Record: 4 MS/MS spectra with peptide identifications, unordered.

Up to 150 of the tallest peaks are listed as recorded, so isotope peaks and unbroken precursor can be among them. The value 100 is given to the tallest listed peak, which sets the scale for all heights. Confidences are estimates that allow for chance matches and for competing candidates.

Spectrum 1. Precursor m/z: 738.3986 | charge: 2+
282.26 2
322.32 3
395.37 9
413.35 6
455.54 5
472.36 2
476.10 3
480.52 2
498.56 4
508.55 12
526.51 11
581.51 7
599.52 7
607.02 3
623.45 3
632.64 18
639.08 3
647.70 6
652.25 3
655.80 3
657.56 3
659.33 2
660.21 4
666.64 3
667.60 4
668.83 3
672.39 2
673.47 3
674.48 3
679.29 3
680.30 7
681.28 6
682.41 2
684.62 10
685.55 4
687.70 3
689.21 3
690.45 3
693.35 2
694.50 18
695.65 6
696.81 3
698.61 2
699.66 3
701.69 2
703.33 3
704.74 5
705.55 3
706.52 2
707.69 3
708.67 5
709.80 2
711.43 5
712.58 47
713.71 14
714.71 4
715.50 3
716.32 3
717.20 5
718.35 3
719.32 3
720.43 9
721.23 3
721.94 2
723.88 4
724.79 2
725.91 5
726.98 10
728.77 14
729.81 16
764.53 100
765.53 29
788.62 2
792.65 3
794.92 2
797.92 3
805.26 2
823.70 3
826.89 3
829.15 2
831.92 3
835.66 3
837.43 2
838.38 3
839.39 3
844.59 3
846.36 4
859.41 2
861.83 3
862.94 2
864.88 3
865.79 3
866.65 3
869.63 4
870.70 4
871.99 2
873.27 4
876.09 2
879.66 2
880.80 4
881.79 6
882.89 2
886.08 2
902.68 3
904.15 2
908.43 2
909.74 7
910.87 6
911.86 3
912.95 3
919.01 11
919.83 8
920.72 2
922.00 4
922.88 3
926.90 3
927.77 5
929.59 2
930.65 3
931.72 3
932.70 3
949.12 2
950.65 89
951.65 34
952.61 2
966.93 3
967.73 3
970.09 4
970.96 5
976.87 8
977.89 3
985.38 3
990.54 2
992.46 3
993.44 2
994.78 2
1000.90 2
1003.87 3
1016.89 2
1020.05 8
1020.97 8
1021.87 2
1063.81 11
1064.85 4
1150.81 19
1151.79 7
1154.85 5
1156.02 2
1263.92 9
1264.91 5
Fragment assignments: y2 (322.32), y6 (764.53), y7 (950.65), y8 (1063.81), y9 (1150.81), y10 (1263.92), y10(2+) (632.64), b5 (526.51), b6 (712.58), b10 (1154.85), b4-H2O (395.37), b5-H2O (508.55), a5 (498.56), a6 (684.62), precursor-H2O(2+) (729.81), b6 M+1 (713.71), y6 M+1 (765.53), y7 M+1 (951.65), y8 M+1 (1064.85), y9 M+1 (1151.79), b10 M+1 (1156.02), y10 M+1 (1264.91)
Ranked matches:
1. VILSLWPETDFR (confidence 99%)
Monoisotopic mass: 1474.7820 Da
Measured neutral mass: 1474.783 Da
Order taken from the database: V1-I2, P7-D10, F11-R12

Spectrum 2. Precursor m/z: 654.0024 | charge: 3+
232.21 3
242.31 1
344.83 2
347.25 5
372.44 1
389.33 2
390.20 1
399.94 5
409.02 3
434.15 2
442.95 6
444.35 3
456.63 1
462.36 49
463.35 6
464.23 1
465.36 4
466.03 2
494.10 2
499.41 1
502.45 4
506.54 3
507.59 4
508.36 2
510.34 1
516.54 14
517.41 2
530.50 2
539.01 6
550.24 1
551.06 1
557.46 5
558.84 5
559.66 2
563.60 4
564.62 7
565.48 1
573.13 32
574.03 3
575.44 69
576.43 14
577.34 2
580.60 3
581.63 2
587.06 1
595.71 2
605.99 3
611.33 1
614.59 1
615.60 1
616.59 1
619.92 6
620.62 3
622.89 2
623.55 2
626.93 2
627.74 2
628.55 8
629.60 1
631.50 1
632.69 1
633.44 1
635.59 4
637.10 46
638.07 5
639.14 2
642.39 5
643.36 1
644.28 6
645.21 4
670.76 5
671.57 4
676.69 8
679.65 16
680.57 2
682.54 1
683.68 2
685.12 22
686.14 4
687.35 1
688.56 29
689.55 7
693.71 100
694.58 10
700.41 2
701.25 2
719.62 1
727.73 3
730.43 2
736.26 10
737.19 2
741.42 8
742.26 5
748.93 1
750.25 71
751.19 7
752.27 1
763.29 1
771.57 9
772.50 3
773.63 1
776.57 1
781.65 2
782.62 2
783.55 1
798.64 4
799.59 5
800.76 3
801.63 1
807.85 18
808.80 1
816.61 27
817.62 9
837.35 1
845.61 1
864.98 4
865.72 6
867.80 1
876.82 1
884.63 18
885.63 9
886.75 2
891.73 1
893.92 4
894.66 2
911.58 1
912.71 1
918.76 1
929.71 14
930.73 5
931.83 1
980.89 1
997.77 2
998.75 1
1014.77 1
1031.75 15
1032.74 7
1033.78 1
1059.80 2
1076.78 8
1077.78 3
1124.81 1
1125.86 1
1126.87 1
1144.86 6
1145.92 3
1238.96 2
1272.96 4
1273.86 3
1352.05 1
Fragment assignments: y3 (347.25), y4 (462.36), y5 (575.44), y6 (688.56), y7 (816.61), y8 (929.71), y9 (1076.78), y9(2+) (539.01), b7 (771.57), b8 (884.63), b8(2+) (442.95), b9 (1031.75), b9(2+) (516.54), b10 (1144.86), b10(2+) (573.13), b11 (1272.96), b11(2+) (637.10), b12(2+) (693.71), b13(2+) (750.25), b14(2+) (807.85), y4-H2O (444.35), y5-H2O (557.46), y7-NH3 (799.59), y4 M+1 (463.35), y5 M+1 (576.43), y6 M+1 (689.55), b7 M+1 (772.50), y7-NH3 M+1 (800.76), y7 M+1 (817.62), b8 M+1 (885.63), y8 M+1 (930.73), b9 M+1 (1032.74), y9 M+1 (1077.78), b10 M+1 (1145.92), b11 M+1 (1273.86)
Ranked matches:
1. AHSDVFNIFLQILDDGR (confidence 99%)
Monoisotopic mass: 1958.9850 Da
Measured neutral mass: 1958.985 Da
Order taken from the database: A1-N7, D15-R17

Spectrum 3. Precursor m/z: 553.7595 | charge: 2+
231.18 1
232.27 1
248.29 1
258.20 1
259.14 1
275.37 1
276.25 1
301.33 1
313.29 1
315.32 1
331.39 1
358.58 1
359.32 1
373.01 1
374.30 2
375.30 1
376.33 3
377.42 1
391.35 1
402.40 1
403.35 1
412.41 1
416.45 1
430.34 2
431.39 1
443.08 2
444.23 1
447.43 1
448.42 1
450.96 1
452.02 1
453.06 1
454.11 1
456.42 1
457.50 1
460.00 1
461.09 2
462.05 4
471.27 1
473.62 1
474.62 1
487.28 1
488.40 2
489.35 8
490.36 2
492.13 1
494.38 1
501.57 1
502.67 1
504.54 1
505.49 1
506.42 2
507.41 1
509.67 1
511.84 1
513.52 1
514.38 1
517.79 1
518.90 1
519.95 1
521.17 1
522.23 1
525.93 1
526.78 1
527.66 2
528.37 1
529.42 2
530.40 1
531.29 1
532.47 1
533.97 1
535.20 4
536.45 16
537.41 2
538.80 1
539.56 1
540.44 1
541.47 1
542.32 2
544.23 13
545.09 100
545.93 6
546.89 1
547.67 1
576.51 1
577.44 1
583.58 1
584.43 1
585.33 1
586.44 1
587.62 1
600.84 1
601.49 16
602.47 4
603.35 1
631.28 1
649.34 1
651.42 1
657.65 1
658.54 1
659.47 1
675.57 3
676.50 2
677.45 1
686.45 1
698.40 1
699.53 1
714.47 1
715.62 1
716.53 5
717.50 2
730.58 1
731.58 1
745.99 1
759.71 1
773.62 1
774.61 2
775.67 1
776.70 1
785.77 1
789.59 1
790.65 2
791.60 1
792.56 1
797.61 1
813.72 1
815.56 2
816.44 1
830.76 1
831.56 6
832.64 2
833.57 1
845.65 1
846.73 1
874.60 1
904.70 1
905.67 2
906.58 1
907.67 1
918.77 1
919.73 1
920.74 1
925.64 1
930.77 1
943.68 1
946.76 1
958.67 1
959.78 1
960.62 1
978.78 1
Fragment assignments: y3 (376.33), y5 (601.49), y6 (716.53), y7 (831.56), b4 (506.42), b3-NH3 (374.30), b4-H2O (488.40), b4-NH3 (489.35), precursor-H2O(2+) (545.09), b3-NH3 M+1 (375.30), y3 M+1 (377.42), b4-NH3 M+1 (490.36), b4 M+1 (507.41), y5 M+1 (602.47), y6 M+1 (717.50)
Ranked matches:
1. QFDDPQTQK (confidence 99%)
Monoisotopic mass: 1105.5040 Da
Measured neutral mass: 1105.504 Da
Order taken from the database: Q1-F2, P5-Q6, T7-K9

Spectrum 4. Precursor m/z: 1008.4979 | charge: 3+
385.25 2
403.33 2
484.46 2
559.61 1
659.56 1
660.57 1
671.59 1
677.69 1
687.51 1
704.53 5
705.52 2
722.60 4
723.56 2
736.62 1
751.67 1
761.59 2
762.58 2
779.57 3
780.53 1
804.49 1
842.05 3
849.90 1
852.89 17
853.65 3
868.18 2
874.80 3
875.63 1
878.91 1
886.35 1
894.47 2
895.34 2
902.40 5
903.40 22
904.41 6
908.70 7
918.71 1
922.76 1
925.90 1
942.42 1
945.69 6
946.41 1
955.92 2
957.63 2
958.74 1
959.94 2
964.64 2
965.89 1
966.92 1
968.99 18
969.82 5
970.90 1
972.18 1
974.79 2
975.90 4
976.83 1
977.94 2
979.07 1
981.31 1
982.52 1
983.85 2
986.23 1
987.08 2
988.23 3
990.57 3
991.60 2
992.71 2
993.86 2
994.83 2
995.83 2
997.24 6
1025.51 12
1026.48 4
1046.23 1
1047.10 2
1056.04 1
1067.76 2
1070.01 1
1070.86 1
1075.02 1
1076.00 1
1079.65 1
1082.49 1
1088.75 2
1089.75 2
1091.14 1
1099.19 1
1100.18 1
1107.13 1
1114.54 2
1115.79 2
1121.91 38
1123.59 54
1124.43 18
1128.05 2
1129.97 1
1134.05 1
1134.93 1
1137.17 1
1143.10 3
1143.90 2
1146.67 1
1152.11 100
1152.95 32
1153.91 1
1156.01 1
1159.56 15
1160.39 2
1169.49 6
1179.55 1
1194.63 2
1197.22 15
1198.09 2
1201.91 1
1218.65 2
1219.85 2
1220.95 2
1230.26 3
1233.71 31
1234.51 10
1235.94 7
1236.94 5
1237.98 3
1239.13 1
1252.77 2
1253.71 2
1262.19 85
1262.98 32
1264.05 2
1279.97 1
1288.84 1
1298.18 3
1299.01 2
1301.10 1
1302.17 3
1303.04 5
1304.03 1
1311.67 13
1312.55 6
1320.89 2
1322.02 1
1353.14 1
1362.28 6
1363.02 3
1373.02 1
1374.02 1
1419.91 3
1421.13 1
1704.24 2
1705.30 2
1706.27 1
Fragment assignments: y15(2+) (852.89), y16(2+) (903.40), y18(2+) (1025.51)
Ranked matches:
1. WDTVGYGPVLMTPSFHPGQYASVVTWK (confidence 90%)
Monoisotopic mass: 3022.4688 Da
Measured neutral mass: 3022.472 Da
Order taken from the database: W1-V9, L10-M11, P13-K27

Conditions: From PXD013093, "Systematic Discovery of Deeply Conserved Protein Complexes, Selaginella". Sample from Selaginella moellendorffii. The protease used was trypsin. Recorded on Orbitrap Fusion Lumos. MS2 resolution: low (0.5 m/z tolerance).